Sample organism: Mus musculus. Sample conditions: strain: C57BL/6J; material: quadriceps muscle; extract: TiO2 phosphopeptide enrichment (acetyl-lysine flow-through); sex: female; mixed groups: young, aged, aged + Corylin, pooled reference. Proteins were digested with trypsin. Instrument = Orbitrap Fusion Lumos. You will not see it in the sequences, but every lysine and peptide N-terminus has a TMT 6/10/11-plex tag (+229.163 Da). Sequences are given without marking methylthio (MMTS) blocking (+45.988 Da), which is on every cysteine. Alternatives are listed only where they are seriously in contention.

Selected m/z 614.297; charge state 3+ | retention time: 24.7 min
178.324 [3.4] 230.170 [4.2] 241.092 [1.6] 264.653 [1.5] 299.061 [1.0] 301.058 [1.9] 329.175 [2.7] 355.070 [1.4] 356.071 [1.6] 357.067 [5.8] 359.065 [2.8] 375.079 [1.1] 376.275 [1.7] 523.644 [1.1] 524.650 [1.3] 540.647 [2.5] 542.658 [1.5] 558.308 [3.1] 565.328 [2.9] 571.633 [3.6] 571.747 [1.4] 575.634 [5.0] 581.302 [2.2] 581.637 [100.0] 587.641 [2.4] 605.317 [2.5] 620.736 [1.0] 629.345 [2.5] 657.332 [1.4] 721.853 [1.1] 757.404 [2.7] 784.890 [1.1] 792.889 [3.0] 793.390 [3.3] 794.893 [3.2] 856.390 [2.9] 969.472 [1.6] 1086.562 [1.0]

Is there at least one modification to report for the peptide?
Yes, list phosphorylation on S14.

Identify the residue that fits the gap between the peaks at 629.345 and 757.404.
A residue mass of 128.059, that of glutamine (Q), matches the observed gap of 128.059.

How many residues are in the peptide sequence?
Residues: 15.

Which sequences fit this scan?
* AEGAAQLSEERAGS(ph)R: 95%

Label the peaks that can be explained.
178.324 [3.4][?] 230.170 [4.2][cleaved tag] 241.092 [1.6][?] 264.653 [1.5][y5-98(2+)] 299.061 [1.0][?] 301.058 [1.9][?] 329.175 [2.7][y6-98(2+)] 355.070 [1.4][?] 356.071 [1.6][?] 357.067 [5.8][?] 359.065 [2.8][?] 375.079 [1.1][?] 376.275 [1.7][?] 523.644 [1.1][?] 524.650 [1.3][?] 540.647 [2.5][?] 542.658 [1.5][?] 558.308 [3.1][b4] 565.328 [2.9][?] 571.633 [3.6][?] 571.747 [1.4][?] 575.634 [5.0][?] 581.302 [2.2][?] 581.637 [100.0][precursor-98(3+)] 587.641 [2.4][?] 605.317 [2.5][?] 620.736 [1.0][?] 629.345 [2.5][b5] 657.332 [1.4][y6-98] 721.853 [1.1][y14-98(2+)] 757.404 [2.7][b6] 784.890 [1.1][b14-98(2+)] 792.889 [3.0][?] 793.390 [3.3][?] 794.893 [3.2][?] 856.390 [2.9][?] 969.472 [1.6][?] 1086.562 [1.0][b9]

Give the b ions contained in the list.
b4, b5, b6 and b9.

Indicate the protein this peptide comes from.
Bcl-2-like protein 13 (Bcl2l13, P59017), residues 370 to 384.

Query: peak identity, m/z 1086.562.
At m/z 1086.562 the ion is b9, which denotes the first 9 residues (AEGAAQLSE), charge 1+.

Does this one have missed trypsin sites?
Missed after R11; count 1.